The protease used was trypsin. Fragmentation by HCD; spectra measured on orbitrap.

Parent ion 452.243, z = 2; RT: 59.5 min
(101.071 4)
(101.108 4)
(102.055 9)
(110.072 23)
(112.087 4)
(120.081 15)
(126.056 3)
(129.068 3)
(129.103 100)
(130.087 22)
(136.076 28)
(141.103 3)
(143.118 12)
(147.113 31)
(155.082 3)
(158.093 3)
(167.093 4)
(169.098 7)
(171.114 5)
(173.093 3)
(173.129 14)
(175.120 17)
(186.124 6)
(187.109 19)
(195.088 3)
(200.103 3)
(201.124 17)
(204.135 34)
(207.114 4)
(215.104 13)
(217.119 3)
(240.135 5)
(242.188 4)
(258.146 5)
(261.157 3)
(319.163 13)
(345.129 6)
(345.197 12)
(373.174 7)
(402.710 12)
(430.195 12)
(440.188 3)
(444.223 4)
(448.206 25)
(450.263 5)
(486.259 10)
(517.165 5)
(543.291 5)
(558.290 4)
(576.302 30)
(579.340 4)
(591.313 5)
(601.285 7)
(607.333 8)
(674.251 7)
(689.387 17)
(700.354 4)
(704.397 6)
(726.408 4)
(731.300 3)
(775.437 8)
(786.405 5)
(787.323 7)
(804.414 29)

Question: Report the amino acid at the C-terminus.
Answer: Lysine, i.e. K.

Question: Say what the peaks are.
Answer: imm. K at 101.108; imm. E at 102.055; y1-H2O at 129.103; y1-NH3 at 130.087; y1 at 147.113; y2-H2O at 186.124; a2 at 187.109; y2 at 204.135; b2 at 215.104; y3 at 319.163; y6++ at 345.197; internal KED at 373.174; y7++ at 402.710; y4-H2O at 430.195; y4 at 448.206; internal DLKE at 486.259; y5-H2O at 558.290; y5 at 576.302; y6 at 689.387; b6 at 700.354; y7-H2O at 786.405; y7 at 804.414

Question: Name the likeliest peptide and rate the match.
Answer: VDLKEDGK
Confidence: very high, 99%

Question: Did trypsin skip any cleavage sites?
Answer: Missed after K4; count 1.